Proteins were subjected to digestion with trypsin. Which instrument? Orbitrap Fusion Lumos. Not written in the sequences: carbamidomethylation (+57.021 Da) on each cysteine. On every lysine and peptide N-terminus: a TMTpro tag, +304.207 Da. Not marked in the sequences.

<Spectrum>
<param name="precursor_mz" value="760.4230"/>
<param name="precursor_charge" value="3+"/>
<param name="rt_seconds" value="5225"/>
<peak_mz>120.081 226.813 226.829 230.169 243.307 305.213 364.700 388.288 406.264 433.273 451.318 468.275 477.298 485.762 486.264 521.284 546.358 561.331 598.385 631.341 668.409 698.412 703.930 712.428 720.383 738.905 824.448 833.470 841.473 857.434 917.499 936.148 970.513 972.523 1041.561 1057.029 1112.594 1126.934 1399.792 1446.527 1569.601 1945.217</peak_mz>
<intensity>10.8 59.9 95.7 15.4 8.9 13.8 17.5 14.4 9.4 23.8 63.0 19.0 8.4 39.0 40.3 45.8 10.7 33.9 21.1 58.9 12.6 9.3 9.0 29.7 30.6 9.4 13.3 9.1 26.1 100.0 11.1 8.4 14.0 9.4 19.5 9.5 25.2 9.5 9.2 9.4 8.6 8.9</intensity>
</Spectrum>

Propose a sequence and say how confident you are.
YYPELAALNVENFK
Estimated probability: 99%
Competing matches: n/a

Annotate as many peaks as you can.
451.318: y1 +K
598.385: y2 +F
712.428: y3 +N
841.473: y4 +E
468.275: b1 +Y
631.341: b2 +Y
857.434: b4 +PE
970.513: b5 +L
1041.561: b6 +A
1112.594: b7 +A
824.448: y4-NH3
120.081: immonium F
305.213: cleaved tag

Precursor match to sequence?
A theoretical m/z of 760.4238 puts the error at -1.0 ppm.

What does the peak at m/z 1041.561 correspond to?
It is b6 at m/z 1041.561: the first 6 residues (YYPELA), charge 1+.

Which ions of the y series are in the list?
y1, y2, y3 and y4.

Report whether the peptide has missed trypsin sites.
None present.